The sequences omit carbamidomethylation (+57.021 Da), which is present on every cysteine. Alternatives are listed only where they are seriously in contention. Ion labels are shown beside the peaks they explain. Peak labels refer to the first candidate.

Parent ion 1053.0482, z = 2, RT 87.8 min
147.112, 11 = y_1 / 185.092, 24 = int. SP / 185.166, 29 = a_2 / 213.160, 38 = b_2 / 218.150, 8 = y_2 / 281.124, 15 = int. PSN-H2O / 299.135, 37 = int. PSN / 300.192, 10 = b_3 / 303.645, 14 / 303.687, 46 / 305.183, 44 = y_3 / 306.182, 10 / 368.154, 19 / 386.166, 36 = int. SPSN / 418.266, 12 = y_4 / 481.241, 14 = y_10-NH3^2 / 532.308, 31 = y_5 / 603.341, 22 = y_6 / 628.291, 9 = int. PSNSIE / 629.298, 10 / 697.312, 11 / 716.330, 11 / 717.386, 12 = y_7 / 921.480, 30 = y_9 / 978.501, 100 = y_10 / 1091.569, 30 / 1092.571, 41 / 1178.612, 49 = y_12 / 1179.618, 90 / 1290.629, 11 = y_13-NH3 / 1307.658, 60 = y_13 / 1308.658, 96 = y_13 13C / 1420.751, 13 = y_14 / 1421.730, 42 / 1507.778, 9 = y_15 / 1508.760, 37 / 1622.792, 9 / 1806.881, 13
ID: VLSPSNSIESLGGFNANLSAK
Match probability: 99%
Also possible: none
Molecular formula: C91H149N25O32
Error: +0.9 ppm
Protein: LD-carboxypeptidase (IGS65_006985, A0AAX1K178)
Residues: 12-32
Protein's organism: Streptococcus mutans
Precursor neutral mass: 2104.082 Da
Order not fixed by the main ion series: V1-L2, P4-N6, S10-L11, G13-F14

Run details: The sample was taken from Streptococcus mutans serotype C. Sample details: material: cytoplasmic membrane; medium: Terleckyj defined medium; genotype: wild type. Proteolytic enzyme: trypsin. Acquisition instrument: Q Exactive HF.